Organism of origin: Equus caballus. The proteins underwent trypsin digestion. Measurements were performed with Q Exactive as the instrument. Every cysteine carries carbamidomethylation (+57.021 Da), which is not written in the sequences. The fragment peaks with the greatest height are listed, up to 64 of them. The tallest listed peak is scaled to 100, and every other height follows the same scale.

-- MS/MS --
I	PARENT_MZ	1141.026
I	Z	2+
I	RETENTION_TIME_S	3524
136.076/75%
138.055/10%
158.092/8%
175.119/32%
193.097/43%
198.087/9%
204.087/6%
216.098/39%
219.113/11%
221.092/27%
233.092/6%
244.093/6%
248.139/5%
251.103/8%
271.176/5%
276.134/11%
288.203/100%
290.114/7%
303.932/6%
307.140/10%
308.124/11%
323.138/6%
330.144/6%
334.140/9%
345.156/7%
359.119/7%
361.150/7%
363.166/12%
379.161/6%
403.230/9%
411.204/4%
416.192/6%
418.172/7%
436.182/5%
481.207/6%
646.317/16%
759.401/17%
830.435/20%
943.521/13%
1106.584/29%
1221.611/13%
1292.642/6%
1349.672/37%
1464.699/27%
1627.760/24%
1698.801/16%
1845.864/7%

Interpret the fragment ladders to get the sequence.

Precursor m/z 1141.026 at 2+ works out to 2280.037 Da neutral mass.

The y series is read from the C-terminus and starts from water plus a proton (19.018):
y1 175.119: +156.101 = R
y2 288.203: +113.084 = L/I
y3 403.230: +115.027 = D
y5 646.317: +243.087 = a gap that fits D + Q, or E + N, or G + W (order open)
y6 759.401: +113.084 = L/I
y7 830.435: +71.034 = A
y8 943.521: +113.086 = L/I
y9 1106.584: +163.063 = Y
y10 1221.611: +115.027 = D
y11 1292.642: +71.031 = A
y12 1349.672: +57.030 = G
y13 1464.699: +115.027 = D
y14 1627.760: +163.061 = Y
y15 1698.801: +71.041 = A
y16 1845.864: +147.063 = F
Remaining mass between the last y ion and MH+: 435.18 = a stretch that the mass alone does not identify

For the b series, read from the N-terminus and start from a proton (1.007):
b2 221.092: +220.085 = a gap that fits G + Y (order open)
b3 308.124: +87.032 = S
b4 436.182: +128.058 = Q

These singly charged ions give only part of the sequence: {220.085}SQFAYDGADYLAL{243.087}DLR. L is written for L/I.

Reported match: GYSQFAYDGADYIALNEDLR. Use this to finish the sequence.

- GY: calculated 220.085, observed 220.085
- NE: calculated 243.086, observed 243.087
Its calculated mass is 2280.033 Da, and the precursor gives 2280.037.

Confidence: 0.99
Ion assignments: 175.12 is y1; 288.20 is y2; 403.23 is y3; 646.32 is y5; 759.40 is y6; 830.44 is y7; 943.52 is y8; 1106.58 is y9; 1221.61 is y10; 1292.64 is y11; 1349.67 is y12; 1464.70 is y13; 1627.76 is y14; 1698.80 is y15; 1845.86 is y16; 221.09 is b2; 308.12 is b3; 436.18 is b4; 158.09 is y1-NH3; 271.18 is y2-NH3; 290.11 is b3-H2O; 418.17 is b4-H2O; 193.10 is a2; 198.09 is int(SQ-H2O); 216.10 is int(SQ); 219.11 is int(FA); 233.09 is int(YS-H2O); 244.09 is int(NE); 248.14 is int(QF-CO); 251.10 is int(YS); 276.13 is int(QF); 345.16 is int(SQF-H2O); 359.12 is int(NED); 361.15 is int(YSQ-H2O); 363.17 is int(SQF); 379.16 is int(YSQ); 136.08 is imm Y